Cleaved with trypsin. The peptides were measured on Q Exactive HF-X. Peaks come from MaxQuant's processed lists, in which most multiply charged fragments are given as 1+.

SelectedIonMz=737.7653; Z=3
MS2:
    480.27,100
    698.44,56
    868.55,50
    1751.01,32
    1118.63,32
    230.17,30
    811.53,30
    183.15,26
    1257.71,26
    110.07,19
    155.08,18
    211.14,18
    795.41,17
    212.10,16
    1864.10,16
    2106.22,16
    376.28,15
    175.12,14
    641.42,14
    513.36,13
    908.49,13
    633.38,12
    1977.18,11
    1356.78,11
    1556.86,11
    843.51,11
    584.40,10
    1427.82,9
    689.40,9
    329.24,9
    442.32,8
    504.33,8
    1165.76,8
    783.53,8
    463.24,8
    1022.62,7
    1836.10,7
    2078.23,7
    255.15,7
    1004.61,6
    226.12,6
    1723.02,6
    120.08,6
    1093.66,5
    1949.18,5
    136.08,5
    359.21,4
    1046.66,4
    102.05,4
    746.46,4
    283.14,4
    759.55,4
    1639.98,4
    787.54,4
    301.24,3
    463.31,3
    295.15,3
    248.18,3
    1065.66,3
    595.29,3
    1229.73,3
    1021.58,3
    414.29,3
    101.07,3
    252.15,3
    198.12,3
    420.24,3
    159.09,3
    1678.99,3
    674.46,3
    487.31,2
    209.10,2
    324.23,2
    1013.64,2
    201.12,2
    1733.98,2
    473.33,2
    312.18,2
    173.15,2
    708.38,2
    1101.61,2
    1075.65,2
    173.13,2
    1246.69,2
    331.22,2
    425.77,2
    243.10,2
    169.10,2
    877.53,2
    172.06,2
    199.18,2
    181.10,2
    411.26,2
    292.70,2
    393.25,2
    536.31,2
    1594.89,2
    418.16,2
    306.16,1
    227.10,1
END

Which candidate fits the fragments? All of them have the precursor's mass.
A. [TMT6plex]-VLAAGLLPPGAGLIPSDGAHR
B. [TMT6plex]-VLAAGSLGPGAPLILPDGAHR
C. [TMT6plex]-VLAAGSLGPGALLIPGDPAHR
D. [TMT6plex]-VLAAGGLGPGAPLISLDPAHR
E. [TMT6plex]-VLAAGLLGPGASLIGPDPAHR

Answer: D ([TMT6plex]-VLAAGGLGPGAPLISLDPAHR).

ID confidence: 99%
Annotated peaks: {"480.27": "y4", "698.44": "b6", "868.55": "b8", "1118.63": "y10", "230.17": "tag ion", "811.53": "b7", "183.15": "int(PL-28)", "110.07": "immonium H", "155.08": "int(GP)", "211.14": "int(PL)", "795.41": "y7", "212.10": "int(GPG)", "175.12": "y1", "641.42": "b5", "513.36": "b3", "908.49": "y8", "584.40": "b4", "329.24": "b1", "442.32": "b2", "783.53": "a7", "463.24": "y4-17", "1022.62": "b10", "1004.61": "b10-18", "226.12": "int(PGA)", "1093.66": "b11", "283.14": "int(GPGA)", "301.24": "a1", "295.15": "y2-17", "1065.66": "a11", "595.29": "y5", "1021.58": "y9", "209.10": "int(AH)", "324.23": "int(PLI)", "201.12": "int(IS)", "312.18": "y2", "708.38": "y6", "1101.61": "y10-17", "1075.65": "b11-18", "173.13": "int(IS-28)", "1246.69": "y12", "169.10": "int(AP)", "411.26": "int(PLIS)", "306.16": "int(PAH)"}